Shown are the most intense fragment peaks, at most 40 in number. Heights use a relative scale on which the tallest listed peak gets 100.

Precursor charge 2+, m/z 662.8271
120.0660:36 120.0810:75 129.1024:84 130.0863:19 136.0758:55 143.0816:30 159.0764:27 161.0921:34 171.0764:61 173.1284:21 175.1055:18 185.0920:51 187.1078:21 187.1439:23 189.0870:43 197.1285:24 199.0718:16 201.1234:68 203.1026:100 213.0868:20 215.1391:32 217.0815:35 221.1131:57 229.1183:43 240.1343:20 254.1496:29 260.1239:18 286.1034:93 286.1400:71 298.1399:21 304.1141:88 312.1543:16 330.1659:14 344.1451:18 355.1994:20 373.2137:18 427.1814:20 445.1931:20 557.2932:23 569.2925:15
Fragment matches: 120.07 y1, 221.11 y2, 189.09 b2, 304.11 b3, 203.10 y2-H2O, 171.08 b2-H2O, 286.10 b3-H2O, 161.09 a2, 312.15 TDL-H2O internal, 330.17 TDL internal, 344.15 DLD internal, 445.19 TDLD internal
Best match: STDLDTVGTLTTT
Estimated confidence: about even, 55%

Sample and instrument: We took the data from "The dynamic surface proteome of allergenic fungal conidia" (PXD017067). Sample conditions: organism: Alternaria alternata; material: resting conidia. Enzyme used for proteolysis: trypsin. The instrument was Q Exactive.